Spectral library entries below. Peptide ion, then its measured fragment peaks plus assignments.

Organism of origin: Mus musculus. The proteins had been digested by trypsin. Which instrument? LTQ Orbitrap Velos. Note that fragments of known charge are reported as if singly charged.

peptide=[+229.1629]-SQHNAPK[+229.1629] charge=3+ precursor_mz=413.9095
100.112 134
101.071 44 imm Q
110.071 631 imm H
146.081 15
155.081 21
158.092 42 int(NA-CO)
159.112 14
173.127 19
175.118 68
186.086 28 int(NA)
218.151 12
230.169 137 whole tag
248.180 226
252.108 25 int(HN)
254.146 26
262.660 37
269.151 43
285.171 20
300.175 25
317.202 66 b1
321.171 19
326.174 42
334.226 19
340.170 39 b4-NH3^2+
340.689 31
348.182 21
375.689 36 b5-NH3^2+
376.275 199 y1
390.756 71
417.270 34
421.731 33
445.260 380 b2
472.325 34
473.327 999 y2
475.965 16
477.278 21
477.765 13
504.275 74
533.786 21
544.364 158 y3
552.306 31
554.322 214 a3
582.318 408 b3
595.367 18
609.293 13
613.385 19
641.389 32
658.407 78 y4
668.365 71 a4
696.361 487 b4
703.399 57
722.375 67
726.447 140
739.399 24 a5
752.469 44
762.436 67
767.397 166 b5
973.524 24
1082.587 14
1101.584 17
1197.764 25
1222.691 77
1225.760 17
1353.818 16
Certainty: 90%